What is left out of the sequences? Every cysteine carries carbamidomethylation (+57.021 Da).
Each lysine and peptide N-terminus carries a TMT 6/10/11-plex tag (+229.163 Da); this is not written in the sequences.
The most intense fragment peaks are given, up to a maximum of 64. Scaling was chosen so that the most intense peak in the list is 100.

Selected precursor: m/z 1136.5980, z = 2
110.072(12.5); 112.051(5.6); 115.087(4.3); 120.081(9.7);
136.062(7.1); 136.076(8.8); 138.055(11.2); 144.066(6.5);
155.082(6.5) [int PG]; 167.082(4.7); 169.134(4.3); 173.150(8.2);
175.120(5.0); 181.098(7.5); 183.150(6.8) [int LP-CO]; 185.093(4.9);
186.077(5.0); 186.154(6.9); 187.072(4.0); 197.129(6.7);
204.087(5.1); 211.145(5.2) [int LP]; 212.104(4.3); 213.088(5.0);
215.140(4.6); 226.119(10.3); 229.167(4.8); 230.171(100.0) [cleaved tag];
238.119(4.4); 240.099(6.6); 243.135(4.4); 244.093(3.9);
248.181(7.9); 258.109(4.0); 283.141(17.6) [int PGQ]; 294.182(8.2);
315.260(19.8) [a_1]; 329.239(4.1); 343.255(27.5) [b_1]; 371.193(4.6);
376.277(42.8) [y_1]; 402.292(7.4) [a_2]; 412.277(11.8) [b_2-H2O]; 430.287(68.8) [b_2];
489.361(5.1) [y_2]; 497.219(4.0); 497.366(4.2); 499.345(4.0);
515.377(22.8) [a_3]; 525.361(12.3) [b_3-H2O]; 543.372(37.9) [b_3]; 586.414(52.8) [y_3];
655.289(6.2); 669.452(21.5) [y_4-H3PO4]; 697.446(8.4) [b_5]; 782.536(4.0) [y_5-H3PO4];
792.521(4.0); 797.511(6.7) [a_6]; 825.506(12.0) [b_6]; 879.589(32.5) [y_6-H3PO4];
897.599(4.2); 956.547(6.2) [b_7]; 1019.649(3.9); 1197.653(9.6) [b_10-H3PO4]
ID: ISLPGQMTGT(+79.97)PIT(+79.97)PLK - medium, 70%; ISLPGQMT(+79.97)GTPIT(+79.97)PLK - very low, 30%
Same sequence; the site is what is uncertain.
Source protein: Golgi reassembly-stacking protein 2 (Gorasp2, Q99JX3) | Position in protein: 213-228 | Organism: Mus musculus | Precursor neutral mass: 2271.181 Da

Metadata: Sampled organism(s): Mus musculus. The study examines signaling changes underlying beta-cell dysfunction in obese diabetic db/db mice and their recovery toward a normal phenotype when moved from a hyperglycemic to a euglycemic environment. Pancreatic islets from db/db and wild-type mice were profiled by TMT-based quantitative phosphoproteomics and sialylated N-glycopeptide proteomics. Sample conditions: strain: C57BL/6J; material: pancreatic islets.